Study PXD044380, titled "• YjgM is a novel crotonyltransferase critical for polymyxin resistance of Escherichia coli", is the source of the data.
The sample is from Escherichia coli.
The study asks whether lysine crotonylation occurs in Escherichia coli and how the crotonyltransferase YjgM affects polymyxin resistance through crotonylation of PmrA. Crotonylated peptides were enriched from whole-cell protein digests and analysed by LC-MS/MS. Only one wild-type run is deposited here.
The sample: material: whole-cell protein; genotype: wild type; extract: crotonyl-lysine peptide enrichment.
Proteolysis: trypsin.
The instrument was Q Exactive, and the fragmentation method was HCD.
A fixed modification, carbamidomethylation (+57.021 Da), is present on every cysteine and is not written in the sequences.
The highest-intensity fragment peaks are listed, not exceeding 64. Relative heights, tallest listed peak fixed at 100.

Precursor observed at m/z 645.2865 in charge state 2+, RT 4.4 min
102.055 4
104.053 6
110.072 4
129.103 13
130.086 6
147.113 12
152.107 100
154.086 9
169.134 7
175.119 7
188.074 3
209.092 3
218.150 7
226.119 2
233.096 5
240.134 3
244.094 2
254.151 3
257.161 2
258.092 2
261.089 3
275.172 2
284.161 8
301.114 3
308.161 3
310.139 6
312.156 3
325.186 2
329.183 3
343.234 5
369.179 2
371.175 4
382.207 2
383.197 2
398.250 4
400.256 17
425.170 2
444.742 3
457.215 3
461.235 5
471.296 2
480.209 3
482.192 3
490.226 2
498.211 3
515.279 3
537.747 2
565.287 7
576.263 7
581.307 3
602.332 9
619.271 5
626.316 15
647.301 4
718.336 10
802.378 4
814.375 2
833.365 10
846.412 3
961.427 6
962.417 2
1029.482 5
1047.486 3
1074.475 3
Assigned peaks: 147.113 = y1 +K; 218.150 = y2 +A; 461.235 = y4 +NE; 576.263 = y5 +D; 647.301 = y6 +A; 718.336 = y7 +A; 833.365 = y8 +D; 1029.482 = y9 +K[Crotonyl]; 261.089 = b2 +ME; 457.215 = b3 +K[Crotonyl]; 129.103 = y1-H2O; 130.086 = y1-NH3; 329.183 = y3-H2O; 233.096 = a2; 301.114 = ADN internal; 102.055 = imm. E; 104.053 = imm. M
Potential peptides:
1. MEK[Crotonyl]DAADNEAK (0.99)
Modified residues: crotonylation on K3
Share of listed intensity explained: 27%
Bonds covered: 8 of 10
Protein: FKBP-type peptidyl-prolyl cis-trans isomerase FkpA (fkpA, P65765)
Residues the ladder does not order: M1-E2, N8-E9